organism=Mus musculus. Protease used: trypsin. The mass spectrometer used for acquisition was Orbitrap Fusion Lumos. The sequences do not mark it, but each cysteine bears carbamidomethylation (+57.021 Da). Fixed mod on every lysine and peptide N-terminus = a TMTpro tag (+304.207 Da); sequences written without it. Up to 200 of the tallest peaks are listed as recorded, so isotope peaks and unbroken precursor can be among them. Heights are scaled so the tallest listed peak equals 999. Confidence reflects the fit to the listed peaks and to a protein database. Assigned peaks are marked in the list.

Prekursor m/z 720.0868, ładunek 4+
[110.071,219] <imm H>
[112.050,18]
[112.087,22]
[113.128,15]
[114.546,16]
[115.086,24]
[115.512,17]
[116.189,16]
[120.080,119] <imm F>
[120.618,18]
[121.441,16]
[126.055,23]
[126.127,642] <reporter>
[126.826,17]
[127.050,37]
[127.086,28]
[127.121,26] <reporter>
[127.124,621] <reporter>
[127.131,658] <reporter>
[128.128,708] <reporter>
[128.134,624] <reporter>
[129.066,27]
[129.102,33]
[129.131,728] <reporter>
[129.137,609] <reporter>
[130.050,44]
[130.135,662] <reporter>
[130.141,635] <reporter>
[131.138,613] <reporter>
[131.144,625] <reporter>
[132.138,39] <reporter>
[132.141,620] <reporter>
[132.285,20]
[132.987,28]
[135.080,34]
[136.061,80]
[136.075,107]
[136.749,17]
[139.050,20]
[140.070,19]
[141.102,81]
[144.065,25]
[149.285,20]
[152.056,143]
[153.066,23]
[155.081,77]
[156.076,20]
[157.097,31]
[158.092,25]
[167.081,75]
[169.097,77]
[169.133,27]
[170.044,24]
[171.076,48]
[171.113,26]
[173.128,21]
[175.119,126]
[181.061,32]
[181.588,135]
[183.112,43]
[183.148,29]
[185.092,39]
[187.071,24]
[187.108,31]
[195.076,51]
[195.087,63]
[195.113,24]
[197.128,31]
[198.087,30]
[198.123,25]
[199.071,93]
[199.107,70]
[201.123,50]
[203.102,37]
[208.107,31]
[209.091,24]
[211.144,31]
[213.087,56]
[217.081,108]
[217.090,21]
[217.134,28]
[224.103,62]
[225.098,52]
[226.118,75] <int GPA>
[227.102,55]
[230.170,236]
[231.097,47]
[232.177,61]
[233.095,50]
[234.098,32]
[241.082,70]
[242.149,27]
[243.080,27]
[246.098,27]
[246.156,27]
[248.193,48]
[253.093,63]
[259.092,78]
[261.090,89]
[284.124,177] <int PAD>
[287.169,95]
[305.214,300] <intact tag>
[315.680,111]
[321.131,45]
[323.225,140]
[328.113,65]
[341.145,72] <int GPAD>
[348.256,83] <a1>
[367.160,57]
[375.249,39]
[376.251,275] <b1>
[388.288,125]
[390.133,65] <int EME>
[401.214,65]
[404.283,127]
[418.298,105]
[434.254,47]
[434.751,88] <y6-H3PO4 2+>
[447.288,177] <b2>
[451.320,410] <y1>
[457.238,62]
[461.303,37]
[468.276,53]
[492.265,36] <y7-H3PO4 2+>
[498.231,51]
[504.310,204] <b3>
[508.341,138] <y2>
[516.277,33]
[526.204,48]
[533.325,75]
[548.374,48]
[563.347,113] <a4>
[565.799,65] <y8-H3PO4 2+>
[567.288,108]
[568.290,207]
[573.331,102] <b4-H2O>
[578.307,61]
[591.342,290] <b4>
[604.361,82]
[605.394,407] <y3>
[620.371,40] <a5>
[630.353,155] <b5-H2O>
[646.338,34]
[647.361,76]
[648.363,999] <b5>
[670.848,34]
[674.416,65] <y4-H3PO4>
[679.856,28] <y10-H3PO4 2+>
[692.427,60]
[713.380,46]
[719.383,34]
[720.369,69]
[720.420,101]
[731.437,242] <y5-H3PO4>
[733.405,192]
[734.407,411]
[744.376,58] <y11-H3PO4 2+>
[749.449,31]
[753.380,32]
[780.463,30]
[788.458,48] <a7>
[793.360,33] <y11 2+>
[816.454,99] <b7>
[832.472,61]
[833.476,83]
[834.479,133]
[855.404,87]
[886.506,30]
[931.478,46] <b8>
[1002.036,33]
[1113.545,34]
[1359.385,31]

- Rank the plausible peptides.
  1) AAGSGPADTEMEEVFDHGS[+79.9663]PGK (confidence 0.99)

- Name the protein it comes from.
  SWI/SNF-related matrix-associated actin-dependent regulator of chromatin subfamily A member 5 (Smarca5, Q91ZW3), residues 47 to 68.

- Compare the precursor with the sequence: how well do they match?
  theoretical_mz=720.0869; error=-0.1 ppm.

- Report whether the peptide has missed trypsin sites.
  Zero.

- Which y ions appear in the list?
  y1, y2, y3 and y11.